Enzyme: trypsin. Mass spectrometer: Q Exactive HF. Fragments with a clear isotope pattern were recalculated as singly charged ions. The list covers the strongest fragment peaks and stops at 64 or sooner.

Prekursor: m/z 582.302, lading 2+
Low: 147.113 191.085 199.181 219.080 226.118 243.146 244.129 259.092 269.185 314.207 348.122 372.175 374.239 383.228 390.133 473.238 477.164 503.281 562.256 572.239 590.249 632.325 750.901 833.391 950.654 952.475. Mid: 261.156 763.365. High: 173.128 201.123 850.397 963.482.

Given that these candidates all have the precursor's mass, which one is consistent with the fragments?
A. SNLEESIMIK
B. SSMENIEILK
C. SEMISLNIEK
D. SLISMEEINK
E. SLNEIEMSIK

D fits best.

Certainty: 0.99
Assignments: 147.113: y1; 261.156: y2; 374.239: y3; 503.281: y4; 632.325: y5; 763.365: y6; 850.397: y7; 963.482: y8; 201.123: b2; 314.207: b3; 243.146: y2-H2O; 244.129: y2-NH3; 473.238: y8-H2O++; 383.228: b4-H2O; 173.128: a2; 191.085: int. SM-CO; 219.080: int. SM; 259.092: int. EE; 348.122: int. SME; 372.175: int. EEI; 390.133: int. MEE; 477.164: int. SMEE